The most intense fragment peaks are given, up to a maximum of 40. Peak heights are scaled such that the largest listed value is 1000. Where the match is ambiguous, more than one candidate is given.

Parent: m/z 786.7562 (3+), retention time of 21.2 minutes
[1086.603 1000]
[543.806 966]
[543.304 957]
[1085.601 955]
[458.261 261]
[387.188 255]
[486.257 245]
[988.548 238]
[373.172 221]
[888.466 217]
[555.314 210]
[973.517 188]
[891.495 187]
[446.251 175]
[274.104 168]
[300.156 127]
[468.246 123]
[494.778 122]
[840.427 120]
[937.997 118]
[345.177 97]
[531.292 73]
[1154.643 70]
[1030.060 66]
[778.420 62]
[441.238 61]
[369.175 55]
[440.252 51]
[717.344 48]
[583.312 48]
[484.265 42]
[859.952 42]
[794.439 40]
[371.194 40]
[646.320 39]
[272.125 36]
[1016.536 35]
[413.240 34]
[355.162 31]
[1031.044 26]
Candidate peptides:
- GEIIAVGYGSEKPLVKPDDTAAK: good
PTMs: none
Formula: C105H172N26O35
Precursor mass error: -0.5 ppm
Bond coverage: 9 of 22
Protein's organism: Myxococcus xanthus
Precursor neutral mass: 2357.247 Da
Fragment ions:
| m/z | ion |
|---|---|
| 717.344 | y7 |
| 1154.643 | y11 |
| 778.420 | y15^2+ |
| 859.952 | y16^2+ |
| 888.466 | y17^2+ |
| 937.997 | y18^2+ |
| 973.517 | y19^2+ |
| 1030.060 | y20^2+ |
| 1086.603 | y21^2+ |
| 300.156 | b3 |
| 413.240 | b4 |
| 274.104 | int GSE |
| 345.177 | int SEK |
| 440.252 | int VKPD |

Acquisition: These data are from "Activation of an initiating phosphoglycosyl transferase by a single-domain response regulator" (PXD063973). The sample was prepared from Myxococcus xanthus DK 1622. Sample details: strain: DK1622 background; material: cells. Proteins were cut into peptides with trypsin. The instrument was Orbitrap Exploris 480, and the fragmentation method was HCD.